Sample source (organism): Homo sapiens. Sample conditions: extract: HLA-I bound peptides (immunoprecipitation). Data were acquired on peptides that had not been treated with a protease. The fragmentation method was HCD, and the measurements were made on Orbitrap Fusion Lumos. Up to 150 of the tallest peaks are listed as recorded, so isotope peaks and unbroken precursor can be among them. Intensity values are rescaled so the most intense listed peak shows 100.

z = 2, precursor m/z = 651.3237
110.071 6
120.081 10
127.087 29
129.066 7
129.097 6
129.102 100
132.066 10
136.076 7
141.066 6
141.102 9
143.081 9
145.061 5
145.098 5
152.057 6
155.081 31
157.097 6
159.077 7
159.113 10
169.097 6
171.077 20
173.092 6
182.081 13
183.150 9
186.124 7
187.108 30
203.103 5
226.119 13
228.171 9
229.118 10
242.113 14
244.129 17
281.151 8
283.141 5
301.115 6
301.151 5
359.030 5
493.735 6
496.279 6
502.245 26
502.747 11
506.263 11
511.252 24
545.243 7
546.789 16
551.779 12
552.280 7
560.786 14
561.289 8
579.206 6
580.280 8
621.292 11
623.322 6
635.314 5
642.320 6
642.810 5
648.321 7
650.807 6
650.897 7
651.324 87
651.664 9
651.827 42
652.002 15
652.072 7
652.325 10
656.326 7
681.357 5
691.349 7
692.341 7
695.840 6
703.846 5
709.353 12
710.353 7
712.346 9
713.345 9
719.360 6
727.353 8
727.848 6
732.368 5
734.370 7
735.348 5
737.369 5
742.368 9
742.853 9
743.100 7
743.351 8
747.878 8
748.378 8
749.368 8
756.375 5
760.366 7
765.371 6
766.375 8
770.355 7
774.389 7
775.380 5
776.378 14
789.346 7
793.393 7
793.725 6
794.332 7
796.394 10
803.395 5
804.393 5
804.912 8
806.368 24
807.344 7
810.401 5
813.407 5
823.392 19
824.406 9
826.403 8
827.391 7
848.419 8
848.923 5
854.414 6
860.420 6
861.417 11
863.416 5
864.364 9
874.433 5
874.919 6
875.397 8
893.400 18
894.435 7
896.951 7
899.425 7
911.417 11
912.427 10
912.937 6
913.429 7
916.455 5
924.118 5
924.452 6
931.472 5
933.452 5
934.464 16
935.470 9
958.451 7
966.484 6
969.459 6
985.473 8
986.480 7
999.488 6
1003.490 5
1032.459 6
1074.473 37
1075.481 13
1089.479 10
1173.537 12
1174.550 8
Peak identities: 182.081 (y1 +Y), 281.151 (y2 +V), 496.279 (y4 +KS), 681.357 (y6 +GQ), 796.394 (y7 +D), 911.417 (y8 +D), 1074.473 (y9 +Y), 1173.537 (y10 +V), 228.171 (b2 +KV), 506.263 (b4 +YD), 621.292 (b5 +D), 806.368 (b7 +GQ), 934.464 (b8 +K), 511.252 (b9^2 +S), 560.786 (b10^2 +V), 893.400 (y8-18), 789.346 (b7-17), 916.455 (b8-18), 1003.490 (b9-18), 502.245 (b9-18^2), 551.779 (b10-18^2), 642.320 (p-18^2), 642.810 (p-17^2), 651.324 (p^2), 301.115 (int. DGQ), 136.076 (immonium Y), 502.747 (b9-18^2 iso1), 552.280 (b10-18^2 iso1), 561.289 (b10^2 iso1), 651.827 (p^2 iso1), 652.325 (p^2 iso2), 912.427 (y8 iso1), 913.429 (y8 iso2), 935.470 (b8 iso1), 1075.481 (y9 iso1), 1174.550 (y10 iso1)
What it could be:
  KVYDDGQKSVY, 99%
Modifications: none | Elemental formula: C58H88N14O20 | Calculated mass: 1300.6299 Da | Mass error: +2.2 ppm | Share of listed intensity explained: 34% | Bond coverage: 9 of 10 | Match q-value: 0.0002 | Protein match: Palmdelphin (PALMD, Q9NP74) | Protein positions: 208-218 | Taxon: Homo sapiens | Precursor neutral mass: 1300.633 Da